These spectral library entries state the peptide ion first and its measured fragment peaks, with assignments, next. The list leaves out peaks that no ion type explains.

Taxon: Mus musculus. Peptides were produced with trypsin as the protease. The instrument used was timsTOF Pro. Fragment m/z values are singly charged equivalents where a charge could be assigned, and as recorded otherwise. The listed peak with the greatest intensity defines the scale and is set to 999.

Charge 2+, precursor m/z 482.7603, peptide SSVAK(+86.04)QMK
256.127[48] (b3-H2O)
274.138[11] (b3)
278.151[13] (y2)
343.197[11] (int(K(+86.04)Q))
345.177[22] (b4)
389.189[11] (y3-NH3)
406.212[70] (y3)
414.232[15] (int(AK(+86.04)Q))
559.308[29] (b5)
602.337[12] (y4-H2O)
620.342[328] (y4)
669.360[12] (b6-H2O)
691.379[999] (y5)
790.449[768] (y6)
818.409[73] (b7)
859.460[21] (y7-H2O)
877.483[133] (y7)
964.510[699] (prec)
Estimated confidence: very likely